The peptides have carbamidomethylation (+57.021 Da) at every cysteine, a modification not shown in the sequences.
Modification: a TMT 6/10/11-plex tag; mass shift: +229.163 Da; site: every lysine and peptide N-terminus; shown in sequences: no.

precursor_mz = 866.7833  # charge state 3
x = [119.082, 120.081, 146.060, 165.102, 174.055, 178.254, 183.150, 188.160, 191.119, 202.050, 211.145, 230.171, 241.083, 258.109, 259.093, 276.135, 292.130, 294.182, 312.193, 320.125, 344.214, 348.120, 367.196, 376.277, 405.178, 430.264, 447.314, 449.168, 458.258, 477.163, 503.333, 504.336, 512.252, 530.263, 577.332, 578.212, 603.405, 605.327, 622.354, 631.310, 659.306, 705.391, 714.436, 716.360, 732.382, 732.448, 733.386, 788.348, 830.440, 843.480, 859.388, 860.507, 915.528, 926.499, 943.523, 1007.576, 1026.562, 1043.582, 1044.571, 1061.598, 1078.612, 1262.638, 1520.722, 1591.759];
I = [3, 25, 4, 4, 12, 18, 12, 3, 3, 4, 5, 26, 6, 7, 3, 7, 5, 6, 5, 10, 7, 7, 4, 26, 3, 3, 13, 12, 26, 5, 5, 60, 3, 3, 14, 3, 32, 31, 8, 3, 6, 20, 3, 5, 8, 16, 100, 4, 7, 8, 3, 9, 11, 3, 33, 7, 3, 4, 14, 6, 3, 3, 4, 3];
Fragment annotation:
733.386,b4
504.336,y3
943.523,b6
603.405,y4
605.327,b3
376.277,y1
230.171,intact tag
458.258,b2
120.081,Imm-F
705.391,a4
732.448,y5
577.332,a3
1044.571,b7
447.314,y2
183.150,int(PI-CO)
449.168,int(TW(diox)E)
915.528,a6
320.125,int(TW(diox))
860.507,y6
843.480,y6-NH3
258.109,int(QE)
344.214,b1
1007.576,y7
348.120,int(W(diox)E)
276.135,int(FQ)
830.440,b5
659.306,int(PITW(diox)E)
294.182,int(PIT-H2O)
241.083,int(EE-H2O)
716.360,b4-NH3
312.193,int(PIT)
211.145,int(PI)
477.163,int(W(diox)EE)
292.130,int(TW(diox)-CO)
1520.722,b10
788.348,int(PITW(diox)EE)
259.093,int(EE)
578.212,int(TW(diox)EE)
430.264,a2
926.499,b6-NH3
530.263,int(PITW(diox))
1262.638,b8
714.436,y5-H2O
1078.612,y8
405.178,int(FQE)
1591.759,b11
1026.562,b7-H2O
Ranked matches:
1. NNFQPITW(diox)EEAFQEVGAK (good, 90%)
Modifications: dioxidation on W8
Chemical formula: C112[13C]8H178N26[15N]2O36
Theoretical neutral mass: 2597.3168 Da
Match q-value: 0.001
Protein match: Formate dehydrogenase (Dhaf_1509, B8FP36)
Residues: 111-128

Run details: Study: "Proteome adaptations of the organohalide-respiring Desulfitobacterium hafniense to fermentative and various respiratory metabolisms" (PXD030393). Species: Desulfitobacterium hafniense DCB-2. Conditions of this sample: strain: DCB-2; material: cells; extract: OFF-Gel peptide fraction; fraction: 02. Digestion protease: trypsin. Fragmentation: HCD; instrument: Orbitrap Fusion Lumos.